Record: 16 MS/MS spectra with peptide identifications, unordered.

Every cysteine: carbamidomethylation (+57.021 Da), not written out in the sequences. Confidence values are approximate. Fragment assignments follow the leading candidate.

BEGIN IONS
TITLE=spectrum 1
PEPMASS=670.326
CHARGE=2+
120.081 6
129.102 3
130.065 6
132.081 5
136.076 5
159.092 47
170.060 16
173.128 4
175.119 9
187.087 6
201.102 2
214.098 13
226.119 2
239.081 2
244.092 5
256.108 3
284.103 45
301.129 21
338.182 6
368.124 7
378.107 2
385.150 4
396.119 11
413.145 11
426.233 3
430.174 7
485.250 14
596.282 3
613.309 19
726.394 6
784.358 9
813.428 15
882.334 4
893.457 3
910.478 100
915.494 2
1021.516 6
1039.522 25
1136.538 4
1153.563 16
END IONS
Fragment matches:
m/z 175.12: y1
m/z 338.18: y2
m/z 485.25: y3
m/z 613.31: y4
m/z 726.39: y5
m/z 813.43: y6
m/z 910.48: y7
m/z 1039.52: y8
m/z 1153.56: y9
m/z 301.13: b2
m/z 430.17: b3
m/z 596.28: y4-NH3
m/z 893.46: y7-NH3
m/z 1021.52: y8-H2O
m/z 1136.54: y9-NH3
m/z 284.10: b2-NH3
m/z 413.15: b3-NH3
m/z 244.09: NE internal
m/z 426.23: PSIQ internal
m/z 120.08: imm. F
m/z 136.08: imm. Y
m/z 159.09: imm. W
Call: WNEPSIQFYR
Confidence: 0.99

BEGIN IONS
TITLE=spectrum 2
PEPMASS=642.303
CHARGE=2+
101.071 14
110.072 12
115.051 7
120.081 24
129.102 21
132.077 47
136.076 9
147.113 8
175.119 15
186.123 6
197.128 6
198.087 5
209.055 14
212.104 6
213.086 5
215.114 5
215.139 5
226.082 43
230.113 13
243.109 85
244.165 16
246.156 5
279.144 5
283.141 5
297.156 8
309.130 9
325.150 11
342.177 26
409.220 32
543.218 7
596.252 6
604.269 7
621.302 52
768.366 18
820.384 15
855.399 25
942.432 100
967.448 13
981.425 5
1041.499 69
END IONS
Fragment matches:
m/z 175.12: y1
m/z 246.16: y2
m/z 409.22: y3
m/z 621.30: y5
m/z 768.37: y6
m/z 855.40: y7
m/z 942.43: y8
m/z 1041.50: y9
m/z 243.11: b2
m/z 342.18: b3
m/z 604.27: y5-NH3
m/z 226.08: b2-NH3
m/z 325.15: b3-NH3
m/z 215.11: a2
m/z 213.09: PD internal
m/z 101.07: imm. Q
m/z 120.08: imm. F
m/z 136.08: imm. Y
Call: NQVSSFPDYAR
Confidence: 0.99

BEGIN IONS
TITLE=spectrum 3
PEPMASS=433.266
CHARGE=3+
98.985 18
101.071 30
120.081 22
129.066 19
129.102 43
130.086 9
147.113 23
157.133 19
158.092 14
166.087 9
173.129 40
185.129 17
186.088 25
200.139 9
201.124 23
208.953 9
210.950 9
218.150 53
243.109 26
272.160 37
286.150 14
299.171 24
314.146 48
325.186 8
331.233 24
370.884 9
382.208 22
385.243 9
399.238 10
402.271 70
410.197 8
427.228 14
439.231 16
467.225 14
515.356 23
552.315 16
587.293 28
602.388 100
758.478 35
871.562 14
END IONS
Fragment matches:
m/z 147.11: y1
m/z 173.13: y3++
m/z 515.36: y5
m/z 602.39: y6
m/z 758.48: y8
m/z 129.10: y1-H2O
m/z 130.09: y1-NH3
m/z 243.11: GGQ internal
m/z 101.07: imm. Q
Call: VVVGGQGVSGLVVK
Confidence: 0.85

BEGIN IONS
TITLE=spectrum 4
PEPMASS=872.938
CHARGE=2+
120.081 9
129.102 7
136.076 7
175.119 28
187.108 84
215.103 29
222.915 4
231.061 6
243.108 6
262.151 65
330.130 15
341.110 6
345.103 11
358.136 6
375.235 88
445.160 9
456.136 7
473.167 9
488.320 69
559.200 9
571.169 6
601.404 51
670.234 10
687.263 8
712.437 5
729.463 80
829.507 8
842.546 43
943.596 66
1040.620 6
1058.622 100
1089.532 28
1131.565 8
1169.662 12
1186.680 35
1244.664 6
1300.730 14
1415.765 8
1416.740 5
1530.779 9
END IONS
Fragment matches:
m/z 175.12: y1
m/z 262.15: y2
m/z 375.24: y3
m/z 488.32: y4
m/z 601.40: y5
m/z 729.46: y6
m/z 842.55: y7
m/z 943.60: y8
m/z 1058.62: y9
m/z 1186.68: y10
m/z 1300.73: y11
m/z 1530.78: y13
m/z 215.10: b2
m/z 330.13: b3
m/z 445.16: b4
m/z 559.20: b5
m/z 687.26: b6
m/z 712.44: y6-NH3
m/z 1040.62: y9-H2O
m/z 1169.66: y10-NH3
m/z 670.23: b6-NH3
m/z 187.11: a2
m/z 231.06: DD internal
m/z 243.11: NQ internal
m/z 345.10: DDN internal
m/z 358.14: DNQ internal
m/z 473.17: DDNQ internal
Call: DVDDNQDTIQLLLSR
Confidence: 0.99

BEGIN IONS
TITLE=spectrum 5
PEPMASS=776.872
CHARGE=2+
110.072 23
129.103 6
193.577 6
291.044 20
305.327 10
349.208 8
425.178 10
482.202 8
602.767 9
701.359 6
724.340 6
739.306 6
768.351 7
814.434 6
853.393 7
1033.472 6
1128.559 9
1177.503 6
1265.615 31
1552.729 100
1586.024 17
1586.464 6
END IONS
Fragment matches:
m/z 349.21: y3
m/z 701.36: y6
m/z 814.43: y7
m/z 1128.56: y10
m/z 1265.62: y11
m/z 425.18: b4
m/z 482.20: b5
m/z 739.31: b7
m/z 602.77: b11++
m/z 129.10: y1-H2O
m/z 724.34: y13-H2O++
m/z 768.35: precursor-NH3++
m/z 1552.73: precursor
m/z 110.07: imm. H
Call: SAEHGQEISHQTTK
Confidence: 0.90

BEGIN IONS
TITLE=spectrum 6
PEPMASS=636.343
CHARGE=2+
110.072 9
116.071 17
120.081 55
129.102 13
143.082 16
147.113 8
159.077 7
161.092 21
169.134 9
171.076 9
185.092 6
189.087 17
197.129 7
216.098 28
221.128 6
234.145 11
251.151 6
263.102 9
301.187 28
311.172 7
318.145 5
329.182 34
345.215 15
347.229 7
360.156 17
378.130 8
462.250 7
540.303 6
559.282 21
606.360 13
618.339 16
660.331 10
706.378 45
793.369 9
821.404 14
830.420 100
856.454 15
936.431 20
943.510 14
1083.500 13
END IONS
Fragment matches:
m/z 618.34: y5
m/z 830.42: y7
m/z 943.51: y8
m/z 159.08: b2
m/z 216.10: b3
m/z 329.18: b4
m/z 311.17: b4-H2O
m/z 301.19: a4
Call: SAGLIPDLVACR
Confidence: 0.90

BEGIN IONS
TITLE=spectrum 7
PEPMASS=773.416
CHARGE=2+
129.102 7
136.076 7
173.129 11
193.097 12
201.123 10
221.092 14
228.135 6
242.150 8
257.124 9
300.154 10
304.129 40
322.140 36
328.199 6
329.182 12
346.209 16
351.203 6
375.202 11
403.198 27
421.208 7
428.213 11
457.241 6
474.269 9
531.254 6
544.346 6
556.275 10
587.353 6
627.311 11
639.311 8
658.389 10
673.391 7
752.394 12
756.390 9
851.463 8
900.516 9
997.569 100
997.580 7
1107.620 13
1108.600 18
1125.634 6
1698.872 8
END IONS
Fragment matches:
m/z 544.35: y5
m/z 673.39: y6
m/z 900.52: y9
m/z 997.57: y10
m/z 1125.63: y11
m/z 221.09: b2
m/z 322.14: b3
m/z 421.21: b4
m/z 129.10: y1-H2O
m/z 1107.62: y11-H2O
m/z 1108.60: y11-NH3
m/z 304.13: b3-H2O
m/z 403.20: b4-H2O
m/z 531.25: b5-H2O
m/z 193.10: a2
m/z 173.13: TV-CO internal
m/z 201.12: TV internal
m/z 228.14: VQ internal
m/z 300.15: AVE internal
m/z 329.18: TVQ internal
m/z 428.21: ENAI internal
m/z 136.08: imm. Y
Call: GYTVQPGAVENAIVK
Confidence: 0.99

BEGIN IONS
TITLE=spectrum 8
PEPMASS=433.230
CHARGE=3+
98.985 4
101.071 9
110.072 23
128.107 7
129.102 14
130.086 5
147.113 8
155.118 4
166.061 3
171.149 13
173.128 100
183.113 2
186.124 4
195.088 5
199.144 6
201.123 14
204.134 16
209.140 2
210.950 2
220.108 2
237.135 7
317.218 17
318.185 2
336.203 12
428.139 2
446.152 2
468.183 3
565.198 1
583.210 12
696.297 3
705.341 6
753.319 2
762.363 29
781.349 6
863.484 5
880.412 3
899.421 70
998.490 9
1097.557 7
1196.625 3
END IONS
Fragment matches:
m/z 147.11: y1
m/z 204.13: y2
m/z 317.22: y3
m/z 705.34: y7
m/z 762.36: y8
m/z 899.42: y9
m/z 998.49: y10
m/z 1097.56: y11
m/z 1196.63: y12
m/z 201.12: b2
m/z 129.10: y1-H2O
m/z 130.09: y1-NH3
m/z 186.12: y2-H2O
m/z 183.11: b2-H2O
m/z 173.13: a2
m/z 171.15: VV-CO internal
m/z 195.09: HG internal
m/z 199.14: VV internal
m/z 209.14: VH-CO internal
m/z 237.14: VH internal
m/z 336.20: VVH internal
m/z 110.07: imm. H
Call: TVVVHGGTDDLGK
Confidence: 0.99

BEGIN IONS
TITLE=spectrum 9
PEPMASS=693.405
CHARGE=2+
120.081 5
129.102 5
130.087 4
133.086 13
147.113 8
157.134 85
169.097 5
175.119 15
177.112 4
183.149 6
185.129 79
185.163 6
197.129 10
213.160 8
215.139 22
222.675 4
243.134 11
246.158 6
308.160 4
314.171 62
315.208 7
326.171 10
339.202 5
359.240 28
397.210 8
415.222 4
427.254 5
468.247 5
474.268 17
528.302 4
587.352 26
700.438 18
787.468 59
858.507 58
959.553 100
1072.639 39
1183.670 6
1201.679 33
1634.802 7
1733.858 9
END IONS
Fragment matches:
m/z 175.12: y1
m/z 246.16: y2
m/z 359.24: y3
m/z 474.27: y4
m/z 587.35: y5
m/z 700.44: y6
m/z 787.47: y7
m/z 858.51: y8
m/z 959.55: y9
m/z 1072.64: y10
m/z 1201.68: y11
m/z 185.13: b2
m/z 314.17: b3
m/z 427.25: b4
m/z 528.30: b5
m/z 1183.67: y11-H2O
m/z 157.13: a2
m/z 197.13: IT-H2O internal
m/z 215.14: IT internal
m/z 243.13: IE internal
m/z 415.22: EITA internal
Call: AIEITASLIDLAR
Confidence: 0.99

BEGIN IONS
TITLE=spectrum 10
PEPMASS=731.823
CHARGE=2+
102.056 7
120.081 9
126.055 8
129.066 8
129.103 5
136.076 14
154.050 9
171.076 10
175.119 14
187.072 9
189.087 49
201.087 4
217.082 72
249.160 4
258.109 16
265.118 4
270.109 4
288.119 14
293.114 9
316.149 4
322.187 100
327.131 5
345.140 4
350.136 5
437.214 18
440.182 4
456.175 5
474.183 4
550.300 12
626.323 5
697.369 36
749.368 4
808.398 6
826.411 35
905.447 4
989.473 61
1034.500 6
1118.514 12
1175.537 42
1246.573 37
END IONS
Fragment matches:
m/z 175.12: y1
m/z 322.19: y2
m/z 437.21: y3
m/z 550.30: y4
m/z 697.37: y5
m/z 826.41: y6
m/z 989.47: y7
m/z 1118.51: y8
m/z 1175.54: y9
m/z 1246.57: y10
m/z 217.08: b2
m/z 288.12: b3
m/z 345.14: b4
m/z 474.18: b5
m/z 808.40: y6-H2O
m/z 270.11: b3-H2O
m/z 327.13: b4-H2O
m/z 456.18: b5-H2O
m/z 189.09: a2
m/z 129.07: AG internal
m/z 187.07: GE internal
m/z 201.09: EA internal
m/z 258.11: EAG internal
m/z 265.12: EY-CO internal
m/z 293.11: EY internal
m/z 350.14: GEY internal
m/z 440.18: YEF internal
m/z 102.06: imm. E
m/z 120.08: imm. F
m/z 136.08: imm. Y
Call: SEAGEYEFIDFR
Confidence: 0.90

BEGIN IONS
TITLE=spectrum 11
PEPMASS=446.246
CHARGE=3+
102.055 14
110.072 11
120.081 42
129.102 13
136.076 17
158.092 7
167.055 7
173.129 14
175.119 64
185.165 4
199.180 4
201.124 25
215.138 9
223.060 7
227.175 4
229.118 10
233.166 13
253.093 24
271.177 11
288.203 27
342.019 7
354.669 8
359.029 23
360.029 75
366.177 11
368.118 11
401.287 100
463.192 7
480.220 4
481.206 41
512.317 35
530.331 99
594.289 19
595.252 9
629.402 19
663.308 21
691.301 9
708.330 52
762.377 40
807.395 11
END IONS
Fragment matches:
m/z 175.12: y1
m/z 288.20: y2
m/z 401.29: y3
m/z 530.33: y4
m/z 629.40: y5
m/z 229.12: b2
m/z 366.18: b3
m/z 481.21: b4
m/z 594.29: b5
m/z 708.33: b6
m/z 354.67: b6++
m/z 807.40: b7
m/z 158.09: y1-NH3
m/z 271.18: y2-NH3
m/z 512.32: y4-H2O
m/z 463.19: b4-H2O
m/z 691.30: b6-NH3
m/z 201.12: a2
m/z 199.18: LL-CO internal
m/z 227.18: LL internal
m/z 253.09: DH internal
m/z 368.12: DHD internal
m/z 480.22: HDLN internal
m/z 102.06: imm. E
m/z 110.07: imm. H
Call: IDHDLNVELLR
Confidence: 0.99

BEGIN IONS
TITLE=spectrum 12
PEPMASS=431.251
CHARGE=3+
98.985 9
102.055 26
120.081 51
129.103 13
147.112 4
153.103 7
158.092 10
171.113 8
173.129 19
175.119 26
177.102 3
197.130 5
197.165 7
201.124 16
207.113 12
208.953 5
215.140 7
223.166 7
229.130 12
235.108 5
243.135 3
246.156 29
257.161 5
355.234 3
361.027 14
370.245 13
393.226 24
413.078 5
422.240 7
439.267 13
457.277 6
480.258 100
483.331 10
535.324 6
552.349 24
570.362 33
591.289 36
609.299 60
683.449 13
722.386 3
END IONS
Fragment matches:
m/z 175.12: y1
m/z 246.16: y2
m/z 393.23: y3
m/z 480.26: y4
m/z 609.30: y5
m/z 722.39: y6
m/z 257.16: b2
m/z 370.25: b3
m/z 483.33: b4
m/z 570.36: b5
m/z 683.45: b6
m/z 158.09: y1-NH3
m/z 229.13: y2-NH3
m/z 591.29: y5-H2O
m/z 120.08: b2-H2O++
m/z 552.35: b5-H2O
m/z 173.13: LS-CO internal
m/z 201.12: LS internal
m/z 207.11: SF-CO internal
m/z 215.14: LE-CO internal
m/z 235.11: SF internal
m/z 243.14: LE internal
m/z 355.23: QLL internal
m/z 102.06: imm. E
Call: KQLLSLESFAR
Confidence: 0.99

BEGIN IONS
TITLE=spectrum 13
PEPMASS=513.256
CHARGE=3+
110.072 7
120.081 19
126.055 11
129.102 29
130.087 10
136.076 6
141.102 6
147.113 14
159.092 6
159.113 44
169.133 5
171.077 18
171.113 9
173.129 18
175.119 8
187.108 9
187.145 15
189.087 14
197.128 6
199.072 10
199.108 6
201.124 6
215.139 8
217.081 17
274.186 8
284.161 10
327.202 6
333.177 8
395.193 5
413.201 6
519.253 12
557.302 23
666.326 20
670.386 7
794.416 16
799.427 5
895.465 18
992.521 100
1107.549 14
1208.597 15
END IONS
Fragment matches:
m/z 147.11: y1
m/z 333.18: y3
m/z 519.25: y4
m/z 666.33: y5
m/z 794.42: y6
m/z 895.47: y7
m/z 992.52: y8
m/z 1107.55: y9
m/z 1208.60: y10
m/z 217.08: b2
m/z 129.10: y1-H2O
m/z 130.09: y1-NH3
m/z 199.07: b2-H2O
m/z 413.20: b4-H2O
m/z 189.09: a2
m/z 171.11: PT-CO internal
m/z 173.13: SI-CO internal
m/z 187.15: IT-CO internal
m/z 197.13: IT-H2O internal
m/z 199.11: PT internal
m/z 201.12: SI internal
m/z 215.14: IT internal
m/z 327.20: PTK internal
m/z 120.08: imm. F
m/z 159.09: imm. W
Call: ESITDPTKFWGEK
Confidence: 0.99

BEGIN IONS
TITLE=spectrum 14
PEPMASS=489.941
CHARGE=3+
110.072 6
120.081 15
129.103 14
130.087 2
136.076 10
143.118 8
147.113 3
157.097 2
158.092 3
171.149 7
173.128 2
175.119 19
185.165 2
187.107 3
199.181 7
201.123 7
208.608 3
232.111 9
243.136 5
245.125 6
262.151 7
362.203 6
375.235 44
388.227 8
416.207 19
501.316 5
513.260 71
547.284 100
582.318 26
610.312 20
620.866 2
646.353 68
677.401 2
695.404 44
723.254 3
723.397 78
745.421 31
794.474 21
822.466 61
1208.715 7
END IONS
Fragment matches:
m/z 175.12: y1
m/z 262.15: y2
m/z 375.24: y3
m/z 547.28: y5
m/z 646.35: y6
m/z 745.42: y7
m/z 1208.72: y11
m/z 416.21: b3
m/z 208.61: b3++
m/z 513.26: b4
m/z 610.31: b5
m/z 723.40: b6
m/z 362.20: b6++
m/z 822.47: b7
m/z 158.09: y1-NH3
m/z 245.13: y2-NH3
m/z 232.11: a2
m/z 582.32: a5
m/z 695.40: a6
m/z 794.47: a7
m/z 129.10: VG-CO internal
m/z 157.10: VG internal
m/z 173.13: IS-CO internal
m/z 201.12: IS internal
Call: CVRPPIVVGDISR
Confidence: 0.99

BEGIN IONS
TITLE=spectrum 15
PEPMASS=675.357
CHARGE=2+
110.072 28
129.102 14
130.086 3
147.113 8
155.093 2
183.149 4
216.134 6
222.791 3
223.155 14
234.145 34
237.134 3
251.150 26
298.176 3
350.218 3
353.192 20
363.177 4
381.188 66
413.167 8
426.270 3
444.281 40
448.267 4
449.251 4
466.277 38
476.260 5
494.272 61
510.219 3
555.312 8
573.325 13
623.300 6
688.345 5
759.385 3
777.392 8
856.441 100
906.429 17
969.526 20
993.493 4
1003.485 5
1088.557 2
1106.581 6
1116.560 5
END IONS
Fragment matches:
m/z 147.11: y1
m/z 234.15: y2
m/z 444.28: y4
m/z 573.33: y5
m/z 688.35: y6
m/z 759.39: y7
m/z 856.44: y8
m/z 969.53: y9
m/z 1106.58: y10
m/z 381.19: b4
m/z 494.27: b5
m/z 777.39: b8
m/z 906.43: b9
m/z 1003.49: b10
m/z 1116.56: b11
m/z 129.10: y1-H2O
m/z 130.09: y1-NH3
m/z 426.27: y4-H2O
m/z 555.31: y5-H2O
m/z 363.18: b4-H2O
m/z 476.26: b5-H2O
m/z 216.13: a3
m/z 353.19: a4
m/z 466.28: a5
m/z 223.16: HL-CO internal
m/z 237.13: VH internal
m/z 251.15: HL internal
m/z 298.18: PIS internal
m/z 350.22: VHL internal
m/z 413.17: PADE internal
m/z 510.22: PADEP internal
m/z 623.30: PADEPI internal
m/z 110.07: imm. H
Call: SGVHLPADEPISK
Confidence: 0.99

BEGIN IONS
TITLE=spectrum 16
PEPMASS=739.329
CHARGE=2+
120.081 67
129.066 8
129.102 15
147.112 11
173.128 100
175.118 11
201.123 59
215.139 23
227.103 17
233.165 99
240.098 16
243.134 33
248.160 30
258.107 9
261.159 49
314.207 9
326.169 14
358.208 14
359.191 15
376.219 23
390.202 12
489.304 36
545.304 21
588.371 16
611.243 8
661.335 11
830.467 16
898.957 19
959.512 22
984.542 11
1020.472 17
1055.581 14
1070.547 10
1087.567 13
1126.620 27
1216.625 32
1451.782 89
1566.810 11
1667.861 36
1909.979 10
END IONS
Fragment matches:
m/z 175.12: y1
m/z 661.34: y6
m/z 1020.47: y9
m/z 120.08: imm. F
Call: LNDDPFDEASQAR
Confidence: 0.90

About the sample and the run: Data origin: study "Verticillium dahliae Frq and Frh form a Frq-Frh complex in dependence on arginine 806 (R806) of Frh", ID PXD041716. Source organism: Verticillium dahliae JR2. The proteins were cleaved with trypsin. Mass spectrometer used: Q Exactive HF. The software merged each recognised isotope cluster into one peak at charge 1.